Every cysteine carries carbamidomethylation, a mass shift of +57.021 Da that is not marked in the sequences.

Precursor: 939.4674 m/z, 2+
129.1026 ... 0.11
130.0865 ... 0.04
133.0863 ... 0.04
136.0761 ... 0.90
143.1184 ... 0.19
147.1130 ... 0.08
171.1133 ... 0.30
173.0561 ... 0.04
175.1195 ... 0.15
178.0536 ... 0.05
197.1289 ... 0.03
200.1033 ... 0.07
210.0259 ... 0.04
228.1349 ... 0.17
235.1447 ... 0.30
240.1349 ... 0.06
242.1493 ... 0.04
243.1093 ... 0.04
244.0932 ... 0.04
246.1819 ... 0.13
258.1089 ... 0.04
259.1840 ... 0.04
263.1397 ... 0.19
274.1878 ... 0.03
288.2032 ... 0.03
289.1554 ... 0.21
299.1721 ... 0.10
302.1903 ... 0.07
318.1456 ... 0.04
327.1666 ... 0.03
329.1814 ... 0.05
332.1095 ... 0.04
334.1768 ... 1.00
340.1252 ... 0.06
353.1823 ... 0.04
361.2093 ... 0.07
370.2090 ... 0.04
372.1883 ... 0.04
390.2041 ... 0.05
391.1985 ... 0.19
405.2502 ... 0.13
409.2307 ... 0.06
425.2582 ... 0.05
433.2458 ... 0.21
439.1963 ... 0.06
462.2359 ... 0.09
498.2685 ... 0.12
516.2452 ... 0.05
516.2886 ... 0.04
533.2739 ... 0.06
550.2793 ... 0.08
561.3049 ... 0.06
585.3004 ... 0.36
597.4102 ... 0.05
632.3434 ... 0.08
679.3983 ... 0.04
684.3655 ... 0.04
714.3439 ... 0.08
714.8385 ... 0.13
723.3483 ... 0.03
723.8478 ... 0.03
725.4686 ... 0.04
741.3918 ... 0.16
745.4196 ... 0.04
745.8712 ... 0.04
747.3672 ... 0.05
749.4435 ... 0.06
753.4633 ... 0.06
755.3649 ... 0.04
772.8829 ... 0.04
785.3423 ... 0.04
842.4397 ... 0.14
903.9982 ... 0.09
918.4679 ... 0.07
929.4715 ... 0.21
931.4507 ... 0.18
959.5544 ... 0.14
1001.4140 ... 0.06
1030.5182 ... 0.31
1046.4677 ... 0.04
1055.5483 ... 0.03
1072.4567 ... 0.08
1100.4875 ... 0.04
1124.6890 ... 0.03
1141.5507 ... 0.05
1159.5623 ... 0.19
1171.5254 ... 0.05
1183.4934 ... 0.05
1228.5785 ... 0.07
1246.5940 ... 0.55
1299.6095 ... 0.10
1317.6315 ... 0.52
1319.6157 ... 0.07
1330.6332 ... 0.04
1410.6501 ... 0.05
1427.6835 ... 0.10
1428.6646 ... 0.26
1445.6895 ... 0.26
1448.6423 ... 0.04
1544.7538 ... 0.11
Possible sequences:
  AVYVQASETSTGVSHDVK - 99%
Mass error: +1.9 ppm
Explained intensity: 74%
Cleavages seen: 16 of 17
Organism: Candidatus Nitrospira
Measured neutral mass: 1876.920 Da
Residues the ladder does not order: A1-V2
Labelled peaks: 334.1768 b3, 136.0761 immonium Y, 1246.5940 y12, 1317.6315 y13, 585.3004 y5, 1030.5182 y10, 235.1447 VY-CO internal, 171.1133 b2, 1428.6646 y14-NH3, 1445.6895 y14, 929.4715 y9, 433.2458 b4, 391.1985 YVQ internal, 143.1184 a2, 263.1397 VY internal, 1159.5623 y11, 931.4507 b9-H2O, 228.1349 VQ internal, 741.3918 y7, 842.4397 y8, 405.2502 a4, 246.1819 y2, 714.8385 y14-NH3^2+, 498.2685 y4, 1544.7538 y15, 129.1026 y1-H2O, 299.1721 VQA internal, 1427.6835 y14-H2O, 1299.6095 y13-H2O, 462.2359 YVQA internal, 147.1130 y1, 714.3439 y14-H2O^2+, 632.3434 b6, 200.1033 QA internal, 361.2093 y3, 1228.5785 y12-H2O, 561.3049 b5, 439.1963 VSHD internal, 340.1252 SHD internal, 1141.5507 y11-H2O, 684.3655 y6, 772.8829 y15^2+, 130.0865 y1-NH3, 723.8478 y14^2+ 13C, 723.3483 y14^2+

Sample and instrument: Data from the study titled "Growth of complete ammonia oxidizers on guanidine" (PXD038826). Organism of origin: Candidatus Nitrospira inopinata. Digestion protease: trypsin. Instrument: Q Exactive HF, HCD.